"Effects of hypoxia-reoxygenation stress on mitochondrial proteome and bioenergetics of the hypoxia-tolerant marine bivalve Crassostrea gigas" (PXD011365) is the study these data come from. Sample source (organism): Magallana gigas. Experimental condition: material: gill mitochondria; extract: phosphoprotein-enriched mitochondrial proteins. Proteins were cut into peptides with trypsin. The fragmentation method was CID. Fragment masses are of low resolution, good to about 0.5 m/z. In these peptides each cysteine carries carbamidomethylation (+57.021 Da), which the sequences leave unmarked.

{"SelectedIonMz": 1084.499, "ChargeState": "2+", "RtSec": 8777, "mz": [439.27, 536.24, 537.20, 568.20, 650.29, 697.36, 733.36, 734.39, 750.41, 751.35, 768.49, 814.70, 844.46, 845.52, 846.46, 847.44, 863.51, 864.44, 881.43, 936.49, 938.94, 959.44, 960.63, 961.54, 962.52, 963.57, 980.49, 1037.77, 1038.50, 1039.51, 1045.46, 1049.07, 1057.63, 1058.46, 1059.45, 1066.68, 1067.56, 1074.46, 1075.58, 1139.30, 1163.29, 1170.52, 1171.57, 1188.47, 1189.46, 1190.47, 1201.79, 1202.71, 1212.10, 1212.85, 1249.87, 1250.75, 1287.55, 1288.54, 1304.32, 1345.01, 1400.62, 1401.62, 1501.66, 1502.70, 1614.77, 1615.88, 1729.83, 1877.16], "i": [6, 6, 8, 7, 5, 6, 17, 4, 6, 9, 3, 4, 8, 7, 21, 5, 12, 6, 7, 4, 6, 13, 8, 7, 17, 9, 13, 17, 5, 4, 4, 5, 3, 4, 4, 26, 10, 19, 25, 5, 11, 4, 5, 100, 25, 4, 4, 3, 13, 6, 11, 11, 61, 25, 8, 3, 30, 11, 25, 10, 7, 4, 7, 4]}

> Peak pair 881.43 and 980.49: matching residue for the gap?
That is a gap of 99.06, so it matches valine (V) (residue mass 99.07).

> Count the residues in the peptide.
17 amino acid residues.

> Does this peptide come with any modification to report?
No.

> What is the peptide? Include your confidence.
QYFDLTLVNDDFEETYR
Conf.: 99%

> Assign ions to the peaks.
- y9+, 1188.47
- y10+, 1287.55
- y11+, 1400.62
- y10+ isotope, 1288.54
- p-H2O++, 1075.58
- y12+, 1501.66
- y9+ isotope, 1189.46
- y8+, 1074.46
- b8-H2O+, 962.52
- y7+, 959.44
- b8+, 980.49
- b7-H2O+, 863.51
- y11+ isotope, 1401.62
- y12+ isotope, 1502.70
- b6-NH3+, 751.35
- b8-H2O+ isotope, 963.57
- b4-NH3+, 537.20
- y6+, 844.46
- y7+ isotope, 960.63
- y13+, 1614.77
- b7+, 881.43
- y4+, 568.20
- b4-H2O+, 536.24
- y15++, 938.94
- b6-H2O+, 750.41
- y5+, 697.36
- b5-NH3+, 650.29
- y9-NH3+, 1171.57
- y13+ isotope, 1615.88
- y9-H2O+, 1170.52
- b6+, 768.49

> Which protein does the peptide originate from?
MAGUK p55 subfamily member 6 (A0A8W8KU66), residues 532 to 548; number of other genes with the same peptide: 2.

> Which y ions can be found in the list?
y4, y5, y6, y7, y8, y9, y10, y11, y12, y13 and y15.